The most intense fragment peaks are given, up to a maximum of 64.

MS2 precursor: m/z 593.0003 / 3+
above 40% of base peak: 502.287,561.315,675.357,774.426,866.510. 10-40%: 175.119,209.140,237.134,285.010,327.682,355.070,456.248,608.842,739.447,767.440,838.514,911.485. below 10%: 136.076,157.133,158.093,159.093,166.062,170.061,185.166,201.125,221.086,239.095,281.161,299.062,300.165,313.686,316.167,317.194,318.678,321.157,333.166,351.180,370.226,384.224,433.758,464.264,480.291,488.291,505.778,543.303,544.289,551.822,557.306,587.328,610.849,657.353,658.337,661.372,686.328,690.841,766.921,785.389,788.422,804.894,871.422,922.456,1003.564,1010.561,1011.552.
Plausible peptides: {"ALRDTPLVHVNPFAAR": "99%"}
Modifications: none
Precursor mass error: -0.2 ppm
Bonds covered: 11 of 15
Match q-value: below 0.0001
Order taken from the database: A1-D4
Identified fragments:
m/z 175.119: y1
m/z 317.194: y3
m/z 464.264: y4
m/z 561.315: y5
m/z 281.161: y5 2+
m/z 675.357: y6
m/z 774.426: y7
m/z 911.485: y8
m/z 1010.561: y9
m/z 505.778: y9 2+
m/z 610.849: y11 2+
m/z 661.372: y12 2+
m/z 557.306: b5
m/z 327.682: b6 2+
m/z 767.440: b7
m/z 384.224: b7 2+
m/z 866.510: b8
m/z 433.758: b8 2+
m/z 1003.564: b9
m/z 502.287: b9 2+
m/z 551.822: b10 2+
m/z 608.842: b11 2+
m/z 158.093: y1-NH3
m/z 300.165: y3-NH3
m/z 544.289: y5-NH3
m/z 788.422: y14-NH3 2+
m/z 318.678: b6-H2O 2+
m/z 543.303: b10-NH3 2+
m/z 157.133: a2
m/z 739.447: a7
m/z 838.514: a8
m/z 587.328: precursor-NH3 3+
m/z 209.140: internal VH-CO
m/z 237.134: internal VH
m/z 316.167: internal PFA
m/z 351.180: internal HVN

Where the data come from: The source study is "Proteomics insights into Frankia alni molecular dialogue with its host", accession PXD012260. The sample material stems from Frankia alni ACN14a. Experimental condition: strain: ACN14a. Peptides were generated by digestion with trypsin. Acquisition instrument: Q Exactive.